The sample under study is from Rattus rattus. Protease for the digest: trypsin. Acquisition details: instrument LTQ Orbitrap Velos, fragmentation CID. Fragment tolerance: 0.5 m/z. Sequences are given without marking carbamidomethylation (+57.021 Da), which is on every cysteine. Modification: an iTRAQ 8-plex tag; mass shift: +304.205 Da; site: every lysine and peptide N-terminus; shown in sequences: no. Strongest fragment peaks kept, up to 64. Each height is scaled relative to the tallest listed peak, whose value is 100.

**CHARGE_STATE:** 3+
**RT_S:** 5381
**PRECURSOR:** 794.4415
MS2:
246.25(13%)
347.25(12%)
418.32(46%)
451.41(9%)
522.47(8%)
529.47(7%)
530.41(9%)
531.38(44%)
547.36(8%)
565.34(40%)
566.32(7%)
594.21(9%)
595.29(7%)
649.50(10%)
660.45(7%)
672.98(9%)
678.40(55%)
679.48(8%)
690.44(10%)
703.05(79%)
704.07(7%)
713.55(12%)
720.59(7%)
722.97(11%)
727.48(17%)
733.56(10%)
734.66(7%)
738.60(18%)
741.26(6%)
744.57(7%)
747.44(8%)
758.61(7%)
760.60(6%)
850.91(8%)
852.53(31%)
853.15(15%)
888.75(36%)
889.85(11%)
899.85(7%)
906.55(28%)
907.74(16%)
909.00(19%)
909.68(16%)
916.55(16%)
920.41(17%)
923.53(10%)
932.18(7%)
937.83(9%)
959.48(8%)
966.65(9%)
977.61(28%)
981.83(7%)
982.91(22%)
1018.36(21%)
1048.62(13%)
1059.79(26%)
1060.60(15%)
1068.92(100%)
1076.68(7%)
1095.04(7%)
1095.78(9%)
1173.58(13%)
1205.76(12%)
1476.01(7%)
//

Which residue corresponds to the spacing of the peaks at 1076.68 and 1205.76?
The spacing of 129.08 matches glutamate (E), whose residue mass is 129.04.

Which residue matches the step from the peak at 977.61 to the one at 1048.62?
It works out to 71.01, which fits alanine (A) (residue mass 71.04).

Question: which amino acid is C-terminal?
R = arginine.

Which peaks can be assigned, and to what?
246.25	y2
347.25	y3
418.32	y4 or b1
531.38	b2
547.36	y5-H2O
565.34	y5
566.32	y5 M+1
660.45	y6-H2O
678.40	y6
679.48	y6 M+1
703.05	b10²⁺
738.60	b11²⁺ or y14-H2O²⁺
747.44	y14²⁺
852.53	b13²⁺
888.75	b5
889.85	b5 M+1
906.55	y8
907.74	y8 M+1
909.00	b14²⁺
959.48	y9-H2O
977.61	y9
982.91	y18²⁺ or b15²⁺
1018.36	b16²⁺
1048.62	y10
1059.79	b17-H2O²⁺
1068.92	b17²⁺
1076.68	b7
1205.76	b8
1476.01	b11

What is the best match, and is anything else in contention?
ILPFLSTEQAADILM(ox)ATAR
Match confidence: 0.99
Next best: none close

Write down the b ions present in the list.
b2, b5, b7, b8, b10, b11, b13, b14, b16 and b17.

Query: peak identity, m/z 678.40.
m/z 678.40 is identified as y6, representing the last 6 residues (LMATAR), charge 1+.